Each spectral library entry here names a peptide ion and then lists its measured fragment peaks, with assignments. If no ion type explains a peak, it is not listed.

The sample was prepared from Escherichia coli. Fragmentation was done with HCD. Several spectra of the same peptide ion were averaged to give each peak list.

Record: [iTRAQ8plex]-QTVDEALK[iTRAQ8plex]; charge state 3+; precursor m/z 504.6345
[101.07, 7.5] imm. Q
[102.06, 24.5] imm. E
[217.08, 10.0] int(DE-28)
[245.08, 29.2] int(DE)
[305.21, 19.0] cleaved tag
[316.15, 7.4] int(TVD)
[433.27, 62.6] b1
[451.32, 100.0] y1
[516.31, 27.5] b2-18
[534.32, 31.3] b2
[564.40, 30.6] y2
[633.39, 12.0] b3
[635.44, 8.8] y3
[748.42, 32.1] b4
[877.46, 24.7] b5
[879.50, 7.5] y5
[948.49, 11.7] b6
Conf.: 0.99

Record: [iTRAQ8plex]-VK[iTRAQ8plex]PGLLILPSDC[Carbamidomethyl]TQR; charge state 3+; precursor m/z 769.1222
[175.12, 100.0] y1
[305.21, 85.0] cleaved tag
[404.28, 51.3] b1
[418.80, 49.2] b2^2
[552.38, 59.1] b5^2
[564.26, 32.6] y4
[608.92, 68.5] b6^2
[863.38, 81.6] y7
[976.46, 30.3] y8
[1469.79, 29.4] y13
Conf.: 0.99

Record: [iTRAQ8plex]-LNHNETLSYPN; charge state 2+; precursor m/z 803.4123
[110.07, 7.5] imm. H
[133.06, 10.2] y1
[136.08, 12.9] imm. Y
[213.09, 13.6] y2-17
[230.11, 100.0] y2
[305.21, 20.5] cleaved tag
[390.30, 8.7] a1
[418.29, 40.7] b1
[456.74, 21.3] b5^2
[498.26, 18.1] b6-18^2
[507.27, 17.3] b6^2
[532.34, 14.3] b2
[598.32, 16.2] b8-18^2
[669.40, 9.8] b3
[912.48, 6.9] b5
Conf.: 0.99